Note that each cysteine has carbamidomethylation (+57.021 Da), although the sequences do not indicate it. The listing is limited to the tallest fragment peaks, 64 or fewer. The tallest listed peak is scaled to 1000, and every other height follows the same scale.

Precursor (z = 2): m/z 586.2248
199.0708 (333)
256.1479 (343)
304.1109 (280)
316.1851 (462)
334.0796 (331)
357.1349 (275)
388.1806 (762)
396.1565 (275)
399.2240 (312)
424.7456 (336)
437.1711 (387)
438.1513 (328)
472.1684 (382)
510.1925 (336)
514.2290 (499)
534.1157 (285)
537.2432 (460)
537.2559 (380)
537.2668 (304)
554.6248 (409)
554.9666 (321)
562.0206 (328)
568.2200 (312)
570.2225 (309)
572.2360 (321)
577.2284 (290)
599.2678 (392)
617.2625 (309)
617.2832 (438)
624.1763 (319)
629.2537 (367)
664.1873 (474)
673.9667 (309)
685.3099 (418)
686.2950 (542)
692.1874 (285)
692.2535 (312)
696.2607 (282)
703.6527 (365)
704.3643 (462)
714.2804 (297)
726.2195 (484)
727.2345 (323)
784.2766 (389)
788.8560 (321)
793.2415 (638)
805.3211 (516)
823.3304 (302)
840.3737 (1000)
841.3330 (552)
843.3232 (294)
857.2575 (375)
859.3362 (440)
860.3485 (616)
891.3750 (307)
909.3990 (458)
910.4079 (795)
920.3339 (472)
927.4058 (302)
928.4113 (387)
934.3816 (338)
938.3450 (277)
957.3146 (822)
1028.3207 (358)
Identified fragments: y4 (388.1806), y9 (957.3146), b3 (316.1851), b7 (784.2766), b9 (938.3450), y7-H3PO4 (629.2537), y9-H3PO4 (859.3362), b6-H2O (599.2678), b7-H3PO4 (686.2950), b9-H3PO4 (840.3737), b9-H2O (920.3339), b10-H3PO4 (927.4058), precursor-H3PO4++ (537.2432)
Best candidate: TLTEGDS(ph)PGSQ
Match confidence: very high, 98%
Mods: phosphorylation on S7 | Chemical formula: C43H71N12O24P | Cleavages seen: 4 of 10 | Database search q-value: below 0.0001 | Protein match: Transmembrane ascorbate-dependent reductase CYB561 (CYB561, P49447) | Position in protein: 241-251

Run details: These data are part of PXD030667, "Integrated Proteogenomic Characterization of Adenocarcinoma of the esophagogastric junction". The specimen is from Homo sapiens. The peptides result from digestion with trypsin. The experiment used autoflex as its mass spectrometer.